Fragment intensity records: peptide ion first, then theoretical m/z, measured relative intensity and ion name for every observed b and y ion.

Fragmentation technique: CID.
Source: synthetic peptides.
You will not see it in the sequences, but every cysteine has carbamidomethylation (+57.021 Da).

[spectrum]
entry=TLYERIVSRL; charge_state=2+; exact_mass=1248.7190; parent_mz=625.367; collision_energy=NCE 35
m/z	Int.	Annotation
215.139	12	b2
288.203	3	y2
294.197	2	y5(2+)
372.248	75	y6(2+)
375.235	19	y3
378.202	4	b3
388.719	1	b6(2+)
436.769	6	y7(2+)
438.253	2	b7(2+)
474.303	32	y4
507.245	4	b4
518.301	17	y8(2+)
559.819	100	b9(2+)
574.843	9	y9(2+)
587.388	40	y5
663.346	19	b5
743.489	3	y6
776.430	10	b6
872.531	1	y7
875.499	36	b7
962.531	15	b8
1035.595	1	y8
1118.632	1	b9
1148.679	1	y9

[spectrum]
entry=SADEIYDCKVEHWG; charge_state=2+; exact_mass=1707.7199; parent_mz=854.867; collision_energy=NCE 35
m/z	Int.	Annotation
262.119	3	y2
274.103	6	b3
399.178	17	y3
403.146	21	b4
458.211	4	y7(2+)
516.230	19	b5
528.220	9	y4
591.261	1	b10(2+)
597.256	6	y9(2+)
627.289	17	y5
653.798	10	y10(2+)
679.293	11	b6
718.319	35	y11(2+)
724.312	100	b12(2+)
755.383	11	y6
775.833	37	y12(2+)
794.320	25	b7
811.351	13	y13(2+)
817.351	87	b13(2+)
915.414	55	y7
954.351	5	b8
1030.441	44	y8
1082.446	7	b9
1181.514	17	b10
1193.504	77	y9
1306.589	10	y10
1310.557	33	b11
1435.631	2	y11
1447.616	18	b12
1550.658	1	y12

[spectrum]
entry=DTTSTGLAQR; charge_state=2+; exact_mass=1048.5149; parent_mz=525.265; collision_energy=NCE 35
m/z	Int.	Annotation
175.119	11	y1
217.082	16	b2
303.178	33	y2
318.130	7	b3
366.704	1	y7(2+)
374.215	71	y3
405.162	13	b4
417.227	55	y8(2+)
467.751	8	y9(2+)
487.299	24	y4
506.209	21	b5
544.320	100	y5
563.231	7	b6
645.368	70	y6
676.315	28	b7
732.400	57	y7
747.352	17	b8
833.448	42	y8
875.411	13	b9

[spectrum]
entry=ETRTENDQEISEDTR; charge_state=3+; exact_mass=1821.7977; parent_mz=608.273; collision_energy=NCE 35
m/z	Int.	Annotation
175.119	3	y1
196.100	2	y3(2+)
231.098	4	b2
276.167	100	y2
304.138	12	y5(2+)
309.148	2	b5(2+)
360.680	17	y6(2+)
366.170	2	b6(2+)
387.199	7	b3
391.194	24	y3
423.683	8	b7(2+)
425.201	16	y7(2+)
487.712	42	b8(2+)
488.246	42	b4
489.230	18	y8(2+)
520.236	36	y4
546.744	22	y9(2+)
552.234	79	b9(2+)
603.765	1	y10(2+)
617.289	11	b5
652.292	17	b11(2+)
668.287	5	y11(2+)
716.813	6	b12(2+)
718.810	5	y12(2+)
720.352	65	y6
731.332	19	b6
774.326	30	b13(2+)
796.861	6	y13(2+)
824.850	3	b14(2+)
846.359	12	b7
847.385	8	y14(2+)
849.395	65	y7
974.417	22	b8
977.453	3	y8
1092.480	1	y9
1103.460	11	b9
1216.544	2	b10
1303.576	1	b11
1335.566	1	y11

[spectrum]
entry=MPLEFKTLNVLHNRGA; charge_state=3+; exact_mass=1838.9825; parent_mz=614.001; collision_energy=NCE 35
m/z	Int.	Annotation
209.114	1	y4(2+)
229.101	2	b2
277.643	6	y5(2+)
303.178	1	y3
334.185	4	y6(2+)
342.185	9	b3
373.699	1	b6(2+)
383.720	4	y7(2+)
417.220	13	y4
424.223	2	b7(2+)
440.741	4	y8(2+)
471.227	7	b4
497.283	6	y9(2+)
547.807	15	y10(2+)
554.279	40	y5
587.320	18	b10(2+)
618.296	2	b5
643.862	3	b11(2+)
667.363	20	y6
685.389	41	y12(2+)
712.392	10	b12(2+)
746.391	4	b6
749.910	41	y13(2+)
766.432	6	y7
769.413	2	b13(2+)
806.452	72	y14(2+)
847.438	3	b7
847.464	3	b14(2+)
854.978	100	y15(2+)
875.975	6	b15(2+)
880.475	6	y8
960.522	2	b8
993.559	2	y9
1074.565	2	b9
1094.607	3	y10
1173.634	3	b10
1222.702	1	y11
1286.718	1	b11
1369.770	1	y12

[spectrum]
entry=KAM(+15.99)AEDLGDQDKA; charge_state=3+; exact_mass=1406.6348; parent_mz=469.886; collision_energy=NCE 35
m/z	Int.	Annotation
167.092	1	y3(2+)
174.091	1	b3(2+)
200.139	1	b2
218.150	2	y2
231.121	3	y4(2+)
274.131	1	b5(2+)
288.635	5	y5(2+)
317.146	20	y6(2+)
331.644	3	b6(2+)
333.177	6	y3
347.175	4	b3
388.186	24	b7(2+)
416.697	15	b8(2+)
418.212	3	b4
431.201	11	y8(2+)
461.235	28	y4
474.211	1	b9(2+)
531.241	3	y10(2+)
538.240	8	b10(2+)
547.254	6	b5
576.262	19	y5
595.753	9	b11(2+)
604.759	3	y11(2+)
633.284	47	y6
640.277	13	y12(2+)
659.801	100	b12(2+)
662.281	30	b6
746.368	1	y7
775.365	13	b7
832.387	3	b8
861.395	1	y8
947.414	1	b9
990.437	1	y9
1061.475	1	y10
1075.472	1	b10
1190.499	2	b11

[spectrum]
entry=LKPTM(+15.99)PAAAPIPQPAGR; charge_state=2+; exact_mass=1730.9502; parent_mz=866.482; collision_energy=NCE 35
m/z	Int.	Annotation
339.239	1	b3
400.230	9	y4
440.287	1	b4
453.761	2	y9(2+)
554.315	1	b11(2+)
573.325	5	y12(2+)
587.322	7	b5
625.342	22	y6
715.397	2	b14(2+)
738.426	1	y7
745.893	100	y15(2+)
755.412	3	b7
809.940	6	y16(2+)
826.449	13	b8
835.478	49	y8
897.486	11	b9
906.516	17	y9
994.539	1	b10
1048.590	2	y11
1107.623	9	b11
1145.643	82	y12
1292.678	6	y13
1332.734	5	b13
1393.726	3	y14
1490.778	13	y15
1500.824	1	b15